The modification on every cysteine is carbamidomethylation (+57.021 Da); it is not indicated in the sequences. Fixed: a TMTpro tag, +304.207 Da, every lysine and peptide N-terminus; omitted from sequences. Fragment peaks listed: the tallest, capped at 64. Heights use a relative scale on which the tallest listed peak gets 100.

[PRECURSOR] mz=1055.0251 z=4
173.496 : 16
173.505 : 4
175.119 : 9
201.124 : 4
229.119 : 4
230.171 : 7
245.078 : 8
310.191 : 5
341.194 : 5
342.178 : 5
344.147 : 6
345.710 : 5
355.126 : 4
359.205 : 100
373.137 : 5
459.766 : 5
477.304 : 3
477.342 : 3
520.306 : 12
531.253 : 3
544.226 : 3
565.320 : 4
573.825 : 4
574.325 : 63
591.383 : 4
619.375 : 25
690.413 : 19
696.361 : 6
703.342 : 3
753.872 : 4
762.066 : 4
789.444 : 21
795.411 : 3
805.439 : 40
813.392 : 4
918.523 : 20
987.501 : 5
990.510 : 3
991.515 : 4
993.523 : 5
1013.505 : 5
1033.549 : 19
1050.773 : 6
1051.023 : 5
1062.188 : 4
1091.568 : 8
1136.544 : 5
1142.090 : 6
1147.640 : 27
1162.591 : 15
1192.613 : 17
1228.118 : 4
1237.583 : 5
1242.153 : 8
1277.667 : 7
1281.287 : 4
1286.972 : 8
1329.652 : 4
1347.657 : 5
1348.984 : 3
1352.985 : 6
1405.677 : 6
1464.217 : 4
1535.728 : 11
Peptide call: GGTVADLDEQDEEAVTTGGKEDEDPSKGDPSR
Confidence in the match: 0.99
Theoretical neutral mass: 4216.0713 Da
Error: -0.0 ppm
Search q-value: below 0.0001
Source protein: SWI/SNF complex subunit SMARCC1 (Smarcc1, P97496)
Taxon: Mus musculus
Order not fixed by the main ion series: G1-T3, G18-E21, E23-D24, P25-K27, G28-D29, P30-S31
Identified fragments:
173.496 : 16 none
173.505 : 4 none
175.119 : 9 y1
201.124 : 4 internal TV
229.119 : 4 internal DL
230.171 : 7 none
245.078 : 8 internal DE
310.191 : 5 none
341.194 : 5 y3-H2O
342.178 : 5 y3-NH3
344.147 : 6 internal DLD
345.710 : 5 none
355.126 : 4 internal DEQ-H2O
359.205 : 100 y3
373.137 : 5 internal DEQ
459.766 : 5 none
477.304 : 3 none
477.342 : 3 none
520.306 : 12 b3
531.253 : 3 y5
544.226 : 3 none
565.320 : 4 y8-H2O²⁺
573.825 : 4 none
574.325 : 63 y8²⁺
591.383 : 4 a4
619.375 : 25 b4
690.413 : 19 b5
696.361 : 6 y10²⁺
703.342 : 3 none
753.872 : 4 y11²⁺
762.066 : 4 none
789.444 : 21 internal PSKGD
795.411 : 3 y17³⁺
805.439 : 40 b6
813.392 : 4 none
918.523 : 20 b7
987.501 : 5 none
990.510 : 3 none
991.515 : 4 none
993.523 : 5 none
1013.505 : 5 none
1033.549 : 19 b8
1050.773 : 6 precursor-NH3⁴⁺
1051.023 : 5 precursor-NH3⁴⁺ M+1
1062.188 : 4 y24³⁺
1091.568 : 8 y15²⁺
1136.544 : 5 none
1142.090 : 6 y16²⁺
1147.640 : 27 y8
1162.591 : 15 b9
1192.613 : 17 y17²⁺
1228.118 : 4 none
1237.583 : 5 none
1242.153 : 8 y18²⁺
1277.667 : 7 y19²⁺
1281.287 : 4 none
1286.972 : 8 b29³⁺
1329.652 : 4 none
1347.657 : 5 b21-NH3²⁺
1348.984 : 3 none
1352.985 : 6 none
1405.677 : 6 b11
1464.217 : 4 y22²⁺
1535.728 : 11 b24²⁺

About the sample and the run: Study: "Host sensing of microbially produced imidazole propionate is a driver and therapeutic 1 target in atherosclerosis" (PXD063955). The material is from Mus musculus. The proteins were cleaved with trypsin. Setup: Orbitrap Fusion, HCD.